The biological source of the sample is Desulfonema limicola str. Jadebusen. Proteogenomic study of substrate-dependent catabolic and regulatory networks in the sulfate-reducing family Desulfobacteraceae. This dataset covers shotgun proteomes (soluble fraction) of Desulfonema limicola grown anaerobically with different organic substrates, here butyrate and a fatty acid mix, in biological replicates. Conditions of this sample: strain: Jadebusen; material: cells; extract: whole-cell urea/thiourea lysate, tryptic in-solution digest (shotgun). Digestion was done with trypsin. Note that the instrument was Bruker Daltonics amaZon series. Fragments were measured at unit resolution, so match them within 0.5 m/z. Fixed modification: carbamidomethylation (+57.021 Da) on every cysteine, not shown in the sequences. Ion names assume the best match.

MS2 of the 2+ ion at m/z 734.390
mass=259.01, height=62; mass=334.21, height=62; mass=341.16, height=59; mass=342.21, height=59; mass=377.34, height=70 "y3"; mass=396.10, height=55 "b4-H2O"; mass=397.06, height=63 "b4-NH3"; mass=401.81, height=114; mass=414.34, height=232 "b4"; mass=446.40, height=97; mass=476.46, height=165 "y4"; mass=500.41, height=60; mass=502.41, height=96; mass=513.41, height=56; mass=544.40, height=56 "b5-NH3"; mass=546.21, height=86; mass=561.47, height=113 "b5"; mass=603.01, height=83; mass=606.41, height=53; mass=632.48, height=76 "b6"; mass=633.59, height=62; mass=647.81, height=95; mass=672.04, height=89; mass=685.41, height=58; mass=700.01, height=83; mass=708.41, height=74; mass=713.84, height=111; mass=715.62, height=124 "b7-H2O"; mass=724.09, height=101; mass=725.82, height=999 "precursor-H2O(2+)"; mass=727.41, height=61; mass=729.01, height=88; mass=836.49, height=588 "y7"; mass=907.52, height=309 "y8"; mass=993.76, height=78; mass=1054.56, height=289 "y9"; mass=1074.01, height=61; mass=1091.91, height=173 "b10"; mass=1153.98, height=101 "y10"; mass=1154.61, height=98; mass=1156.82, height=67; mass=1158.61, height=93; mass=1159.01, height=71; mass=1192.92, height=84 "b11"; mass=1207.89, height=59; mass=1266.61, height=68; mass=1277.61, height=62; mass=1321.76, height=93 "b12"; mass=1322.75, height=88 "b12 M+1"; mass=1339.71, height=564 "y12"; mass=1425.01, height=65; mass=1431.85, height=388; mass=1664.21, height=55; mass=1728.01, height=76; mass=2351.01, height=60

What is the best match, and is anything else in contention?
- KGEVFATMQVTEK [0.99]

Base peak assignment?
For m/z 725.82, the assignment is precursor-H2O(2+): the whole peptide after loss of water.

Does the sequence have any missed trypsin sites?
The missed-cleavage count is 1, with no cut after K1.